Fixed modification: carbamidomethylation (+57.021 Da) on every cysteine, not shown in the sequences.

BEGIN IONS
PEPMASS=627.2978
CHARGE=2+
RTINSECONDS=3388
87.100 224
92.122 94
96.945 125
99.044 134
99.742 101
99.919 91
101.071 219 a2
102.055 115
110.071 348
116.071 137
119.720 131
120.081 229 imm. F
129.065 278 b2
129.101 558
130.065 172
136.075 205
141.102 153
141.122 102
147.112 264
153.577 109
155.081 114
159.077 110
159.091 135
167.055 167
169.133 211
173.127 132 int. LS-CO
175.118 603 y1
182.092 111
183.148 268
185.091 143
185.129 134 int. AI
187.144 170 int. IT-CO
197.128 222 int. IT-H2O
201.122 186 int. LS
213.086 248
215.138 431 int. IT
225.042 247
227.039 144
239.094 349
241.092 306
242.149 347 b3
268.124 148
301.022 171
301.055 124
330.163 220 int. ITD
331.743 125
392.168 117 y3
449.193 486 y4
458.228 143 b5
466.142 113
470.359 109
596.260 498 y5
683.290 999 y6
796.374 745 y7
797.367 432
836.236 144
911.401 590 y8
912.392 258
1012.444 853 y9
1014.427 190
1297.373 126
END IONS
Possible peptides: {"GAITDLSFGGCR": "99%"}
Modifications: only the fixed ones; Formula: C52H84N16O18S; Monoisotopic mass: 1252.5870 Da; Share of listed intensity explained: 50%; From protein: PilZ domain-containing protein (NITMOv2_3916, A0A0K2GI58); Taxon: Nitrospira moscoviensis; Precursor neutral mass: 1252.581 Da; Order not shown by the fragments: G1-A2, G10-C11

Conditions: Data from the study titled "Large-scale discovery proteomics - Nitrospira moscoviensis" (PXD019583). Sampled organism(s): Nitrospira moscoviensis. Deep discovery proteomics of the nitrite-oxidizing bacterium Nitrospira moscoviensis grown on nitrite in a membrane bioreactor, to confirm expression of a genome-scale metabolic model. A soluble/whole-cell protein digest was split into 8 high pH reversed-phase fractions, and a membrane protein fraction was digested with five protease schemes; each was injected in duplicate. The sample: run type: fraction series; strain: M-1; genome: NZ_CP011801.1; material: cells; medium: NOB mineral salts medium with nitrite; setting: membrane bioreactor, steady state; extract: soluble protein fraction, high pH reversed-phase fractionated; fraction: high pH fraction 5. Cleaved with trypsin. Instrument of acquisition: Q Exactive.